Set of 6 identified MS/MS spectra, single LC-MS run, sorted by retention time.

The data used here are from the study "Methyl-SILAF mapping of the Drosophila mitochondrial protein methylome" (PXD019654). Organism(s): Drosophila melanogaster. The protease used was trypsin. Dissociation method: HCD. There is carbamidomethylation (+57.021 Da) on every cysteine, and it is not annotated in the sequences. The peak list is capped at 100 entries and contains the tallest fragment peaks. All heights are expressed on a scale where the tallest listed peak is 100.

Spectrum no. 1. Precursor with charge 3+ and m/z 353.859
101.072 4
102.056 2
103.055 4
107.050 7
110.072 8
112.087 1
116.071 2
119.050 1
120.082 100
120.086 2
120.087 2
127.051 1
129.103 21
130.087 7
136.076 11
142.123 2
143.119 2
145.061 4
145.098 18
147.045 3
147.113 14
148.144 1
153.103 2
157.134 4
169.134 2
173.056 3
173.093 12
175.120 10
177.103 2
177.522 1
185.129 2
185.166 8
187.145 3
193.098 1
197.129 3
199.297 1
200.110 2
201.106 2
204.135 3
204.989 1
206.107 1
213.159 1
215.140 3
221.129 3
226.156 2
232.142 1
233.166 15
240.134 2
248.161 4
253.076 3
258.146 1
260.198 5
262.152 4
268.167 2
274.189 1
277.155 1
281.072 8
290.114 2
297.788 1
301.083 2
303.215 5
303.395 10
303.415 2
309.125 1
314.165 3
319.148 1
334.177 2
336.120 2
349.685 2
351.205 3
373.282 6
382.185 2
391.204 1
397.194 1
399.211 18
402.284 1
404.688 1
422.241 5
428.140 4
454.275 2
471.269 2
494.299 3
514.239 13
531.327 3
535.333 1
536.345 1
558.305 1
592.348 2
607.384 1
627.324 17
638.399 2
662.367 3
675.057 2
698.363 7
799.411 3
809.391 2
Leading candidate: FLTALN[Deamidated]HSR
Estimated confidence: 0.99
From protein: 2-oxoglutarate dehydrogenase, mitochondrial (Ogdh1, A8JNU6)
Peak annotations: 110.072 = immonium H, 112.087 = immonium R-NH3, 120.082 = immonium F, 145.098 = int. TA-CO, 157.134 = int. AL-CO, 173.093 = int. TA, 175.120 = y1+, 185.129 = int. AL, 187.145 = int. LT-CO, 197.129 = int. LT-H2O, 200.110 = y3++, 215.140 = int. LT, 233.166 = a2+, 262.152 = y2+, 314.165 = y5++, 349.685 = y6++, 382.185 = y3-NH3+, 391.204 = b7-NH3++, 399.211 = y3+, 514.239 = y4+, 627.324 = y5+, 698.363 = y6+, 799.411 = y7+

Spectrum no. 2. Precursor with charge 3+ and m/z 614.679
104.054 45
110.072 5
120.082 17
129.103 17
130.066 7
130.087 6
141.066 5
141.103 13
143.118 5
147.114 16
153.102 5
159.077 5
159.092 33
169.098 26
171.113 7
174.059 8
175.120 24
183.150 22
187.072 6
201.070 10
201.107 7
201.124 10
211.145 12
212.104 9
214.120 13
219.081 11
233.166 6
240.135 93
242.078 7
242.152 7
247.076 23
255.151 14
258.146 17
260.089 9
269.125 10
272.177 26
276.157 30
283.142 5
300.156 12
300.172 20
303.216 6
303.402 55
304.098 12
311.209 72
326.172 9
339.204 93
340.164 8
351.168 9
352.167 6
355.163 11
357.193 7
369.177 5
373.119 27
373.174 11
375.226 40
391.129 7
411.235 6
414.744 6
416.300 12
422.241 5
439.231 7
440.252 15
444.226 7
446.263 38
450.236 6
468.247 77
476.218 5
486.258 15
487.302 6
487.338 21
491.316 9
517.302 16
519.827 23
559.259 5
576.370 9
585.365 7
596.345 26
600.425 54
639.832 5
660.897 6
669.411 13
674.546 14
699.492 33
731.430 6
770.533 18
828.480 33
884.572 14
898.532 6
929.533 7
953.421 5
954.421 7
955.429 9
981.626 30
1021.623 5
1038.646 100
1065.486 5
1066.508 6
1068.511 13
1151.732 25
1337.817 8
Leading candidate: MDGSIWLGPNAVLALKR selected as M+1
Estimated confidence: 0.99
From protein: L-2-hydroxyglutarate dehydrogenase, mitochondrial (L2HGDH, Q9VJ28)
Peak annotations: 104.054 = immonium M, 159.092 = immonium W, 175.120 = y1+, 219.081 = a2+, 240.135 = int. GSI-H2O, 242.078 = int. DGS-H2O, 247.076 = b2+, 258.146 = int. GSI, 260.089 = int. DGS, 269.125 = int. GPN, 283.142 = int. PNA, 303.216 = y2+, 304.098 = b3+, 340.164 = int. GPNA, 357.193 = int. WLG, 373.119 = b4-H2O+, 373.174 = int. DGSI, 391.129 = b4+, 416.300 = y3+, 444.226 = int. GSIW, 487.338 = y4+, 491.316 = y9++, 519.827 = y10++, 576.370 = y11++, 600.425 = y5+, 660.897 = y12-NH3++, 669.411 = y12++, 699.492 = y6+, 770.533 = y7+, 884.572 = y8+, 981.626 = y9+, 1021.623 = y10-NH3+, 1038.646 = y10+, 1151.732 = y11+, 1337.817 = y12+

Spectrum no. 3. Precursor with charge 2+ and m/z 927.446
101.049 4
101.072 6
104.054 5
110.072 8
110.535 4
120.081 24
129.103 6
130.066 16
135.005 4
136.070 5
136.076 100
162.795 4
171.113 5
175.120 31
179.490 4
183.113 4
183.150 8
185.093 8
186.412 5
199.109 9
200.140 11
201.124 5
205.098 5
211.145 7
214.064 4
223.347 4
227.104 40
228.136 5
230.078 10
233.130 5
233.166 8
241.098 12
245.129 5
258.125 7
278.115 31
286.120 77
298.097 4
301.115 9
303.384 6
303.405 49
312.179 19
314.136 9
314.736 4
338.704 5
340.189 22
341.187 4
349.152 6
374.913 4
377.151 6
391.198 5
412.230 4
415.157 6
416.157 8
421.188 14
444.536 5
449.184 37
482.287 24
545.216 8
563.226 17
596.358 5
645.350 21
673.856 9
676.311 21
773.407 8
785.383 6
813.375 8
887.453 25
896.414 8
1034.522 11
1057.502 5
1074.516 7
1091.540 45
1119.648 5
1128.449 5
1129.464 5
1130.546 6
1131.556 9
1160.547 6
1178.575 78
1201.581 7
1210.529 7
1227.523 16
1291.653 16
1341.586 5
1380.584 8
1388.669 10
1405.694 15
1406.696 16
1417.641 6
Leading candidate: [Formyl]-WAYNLSGFNQYGLHR
Estimated confidence: 0.90
From protein: Cytochrome b-c1 complex subunit 7 (UQCR-14, Q9VXI6)
Peak annotations: 101.072 = immonium Q, 110.072 = immonium H, 120.081 = immonium F, 136.076 = immonium Y, 171.113 = int. GL, 175.120 = y1+, 183.113 = int. LS-H2O, 200.140 = int. NL-CO, 201.124 = int. LS, 205.098 = int. GF, 228.136 = int. NL, 258.125 = a2+, 278.115 = int. YN, 286.120 = b2+, 312.179 = y2+, 349.152 = int. AYN, 391.198 = int. YNL, 421.188 = a3+, 449.184 = b3+, 482.287 = y4+, 545.216 = b4-H2O+, 563.226 = b4+, 645.350 = y5+, 676.311 = b5+, 773.407 = y6+, 887.453 = y7+, 1034.522 = y8+, 1074.516 = y9-NH3+, 1091.540 = y9+, 1178.575 = y10+, 1291.653 = y11+, 1388.669 = y12-NH3+, 1405.694 = y12+, 1406.696 = y12+ M+1

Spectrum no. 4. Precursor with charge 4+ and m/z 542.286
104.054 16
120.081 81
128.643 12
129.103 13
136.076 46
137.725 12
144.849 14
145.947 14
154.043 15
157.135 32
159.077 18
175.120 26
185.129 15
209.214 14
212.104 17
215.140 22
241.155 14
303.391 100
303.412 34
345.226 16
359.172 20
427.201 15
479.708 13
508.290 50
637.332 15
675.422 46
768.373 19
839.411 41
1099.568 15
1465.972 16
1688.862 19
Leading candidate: ALTLDNINPNFIAMEYAVR selected as M+1
Estimated confidence: 0.85
From protein: alanine transaminase (Alat, Q9VYD9)
Peak annotations: 104.054 = immonium M, 120.081 = immonium F, 136.076 = immonium Y, 157.135 = a2+, 175.120 = y1+, 185.129 = b2+, 212.104 = int. NP, 215.140 = int. LT, 345.226 = y3+, 359.172 = int. PNF, 508.290 = y4+, 637.332 = y5+, 768.373 = y6+, 839.411 = y7+, 1099.568 = y9+

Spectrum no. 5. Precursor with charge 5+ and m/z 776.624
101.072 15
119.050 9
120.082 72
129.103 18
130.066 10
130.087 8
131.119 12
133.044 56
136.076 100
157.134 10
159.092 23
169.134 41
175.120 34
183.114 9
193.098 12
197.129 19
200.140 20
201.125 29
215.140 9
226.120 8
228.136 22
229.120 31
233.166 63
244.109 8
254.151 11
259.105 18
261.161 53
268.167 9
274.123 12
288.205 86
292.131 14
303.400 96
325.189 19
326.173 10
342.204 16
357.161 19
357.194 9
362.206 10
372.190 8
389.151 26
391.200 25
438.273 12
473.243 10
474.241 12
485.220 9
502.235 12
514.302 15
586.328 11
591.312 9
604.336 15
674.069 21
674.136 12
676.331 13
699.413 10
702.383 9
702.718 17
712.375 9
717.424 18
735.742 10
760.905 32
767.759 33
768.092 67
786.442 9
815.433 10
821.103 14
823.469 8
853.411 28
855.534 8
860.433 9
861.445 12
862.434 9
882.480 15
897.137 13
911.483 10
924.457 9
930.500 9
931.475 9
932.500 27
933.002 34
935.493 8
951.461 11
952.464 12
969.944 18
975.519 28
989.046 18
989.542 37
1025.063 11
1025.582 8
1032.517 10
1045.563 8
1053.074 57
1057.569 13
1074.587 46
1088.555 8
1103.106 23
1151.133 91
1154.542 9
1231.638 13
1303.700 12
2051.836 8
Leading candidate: LFLTELSGNVIDLCPVGALTNKPYSFVARPWEIR selected as M+3
Estimated confidence: 0.90
Peak annotations: 120.082 = immonium F, 133.044 = immonium C(cam), 136.076 = immonium Y, 159.092 = immonium W, 169.134 = int. PV-CO, 175.120 = y1+, 183.114 = int. LS-H2O, 197.129 = int. PV, 201.125 = int. LS, 215.140 = int. LT, 228.136 = int. VGA, 229.120 = int. ID, 233.166 = a2+, 254.151 = int. PVG, 259.105 = int. SGN, 261.161 = b2+, 274.123 = int. LC, 288.205 = y2+, 325.189 = int. PVGA, 342.204 = int. IDL, 357.161 = int. CPV, 372.190 = int. LSGN, 389.151 = int. DLC, 438.273 = int. PVGAL, 502.235 = int. IDLC, 586.328 = b5-H2O+, 604.336 = b5+, 699.413 = b6-H2O+, 702.383 = y18+++, 702.718 = y18+++ M+1, 712.375 = y11++, 717.424 = b6+, 760.905 = y12++, 767.759 = y20+++, 768.092 = y20+++ M+1, 786.442 = b7-H2O+, 821.103 = y21+++, 897.137 = y23+++, 932.500 = y15++, 933.002 = y15++ M+1, 975.519 = b9+, 989.046 = y16++, 989.542 = y16++ M+1, 1053.074 = y18++, 1057.569 = b10-NH3+, 1074.587 = b10+, 1151.133 = y20++

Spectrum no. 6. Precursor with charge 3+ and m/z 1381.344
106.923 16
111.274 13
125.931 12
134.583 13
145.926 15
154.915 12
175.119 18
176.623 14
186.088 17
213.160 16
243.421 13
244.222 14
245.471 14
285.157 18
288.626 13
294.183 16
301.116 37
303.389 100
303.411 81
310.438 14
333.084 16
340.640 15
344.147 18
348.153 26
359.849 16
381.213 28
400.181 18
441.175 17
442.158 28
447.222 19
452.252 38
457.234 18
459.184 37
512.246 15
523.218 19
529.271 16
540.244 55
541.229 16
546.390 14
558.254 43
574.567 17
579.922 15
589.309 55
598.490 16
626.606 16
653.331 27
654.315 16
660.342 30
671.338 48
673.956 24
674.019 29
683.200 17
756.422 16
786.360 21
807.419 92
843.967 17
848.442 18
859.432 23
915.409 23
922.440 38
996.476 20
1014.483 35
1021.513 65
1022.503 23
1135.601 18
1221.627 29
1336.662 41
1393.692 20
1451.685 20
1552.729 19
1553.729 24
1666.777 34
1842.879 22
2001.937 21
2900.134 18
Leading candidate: GTDGQVIDEVINDFKGPGIALGMFNTDDSIVDFAHASFK selected as M+1
Estimated confidence: 0.95
Peak annotations: 186.088 = int. GQ, 213.160 = int. VI, 285.157 = int. GQV, 294.183 = y2+, 301.116 = int. DGQ, 344.147 = int. DEV, 381.213 = y3+, 400.181 = int. DGQV, 441.175 = b5-H2O+, 442.158 = b5-NH3+, 452.252 = y4+, 457.234 = int. VIDE, 459.184 = b5+, 540.244 = b6-H2O+, 541.229 = b6-NH3+, 558.254 = b6+, 589.309 = y5+, 653.331 = b7-H2O+, 654.315 = b7-NH3+, 660.342 = y6+, 671.338 = b7+, 786.360 = b8+, 807.419 = y7+, 915.409 = b9+, 922.440 = y8+, 996.476 = b10-H2O+, 1014.483 = b10+, 1021.513 = y9+, 1221.627 = y11+, 1336.662 = y12+, 1451.685 = y13+, 1552.729 = y14+, 1553.729 = y14+ M+1, 1666.777 = y15+, 1842.879 = b18+, 2001.937 = y18+